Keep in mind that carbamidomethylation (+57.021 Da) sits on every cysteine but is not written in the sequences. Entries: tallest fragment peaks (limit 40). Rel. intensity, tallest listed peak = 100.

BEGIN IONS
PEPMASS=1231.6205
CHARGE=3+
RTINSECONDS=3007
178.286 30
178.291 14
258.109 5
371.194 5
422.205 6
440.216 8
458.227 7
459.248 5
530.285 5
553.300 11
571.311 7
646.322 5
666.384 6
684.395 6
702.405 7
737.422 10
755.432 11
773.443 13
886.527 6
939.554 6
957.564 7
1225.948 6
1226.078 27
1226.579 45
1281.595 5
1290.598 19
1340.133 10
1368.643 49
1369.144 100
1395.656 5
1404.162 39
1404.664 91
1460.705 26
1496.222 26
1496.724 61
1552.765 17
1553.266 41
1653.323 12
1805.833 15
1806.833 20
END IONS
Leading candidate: TSSLSILAIAGVEPYQEKPGEEYMNE[Methyl]AQLAHFR (15%); or TSSLSILAIAGVEPYQEKPGEE[Methyl]YMNEAQLAHFR (10%); or TSSLSILAIAGVEPYQEKPGE[Methyl]EYMNEAQLAHFR (10%); or other (65%)
Neutral mass: 3691.840 Da
Peak identities (best match):
459.248  y(3) +HFR
530.285  y(4) +A
1805.833  y(15)
1226.078  y(20)^2
1290.598  y(21)^2 +E
1340.133  y(22)^2 +V
1368.643  y(23)^2 +G
1404.162  y(24)^2 +A
1460.705  y(25)^2 +I
1496.222  y(26)^2 +A
1552.765  y(27)^2 +L
702.405  b(7)
773.443  b(8) +A
886.527  b(9) +I
957.564  b(10) +A
1281.595  y(21)-18^2
1395.656  y(24)-17^2
258.109  b(3)-18
371.194  b(4)-18
458.227  b(5)-18
571.311  b(6)-18
684.395  b(7)-18
755.432  b(8)-18
939.554  b(10)-18
1225.948  parent-17^3
646.322  int(PYQEK)
1226.579  y(20)^2 M+1
1369.144  y(23)^2 M+1
1404.664  y(24)^2 M+1
1496.724  y(26)^2 M+1
1553.266  y(27)^2 M+1
1806.833  y(15) M+1

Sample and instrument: Sample source (organism): Escherichia coli. Whole-cell cross-linking of E. coli, RpoB pull-down, digestion, peptide size-exclusion chromatography fractionation; LC-MS/MS on Orbitrap Fusion Lumos. Proteolysis was carried out with trypsin. Fragment spectra were generated by HCD and measured on Orbitrap Fusion Lumos.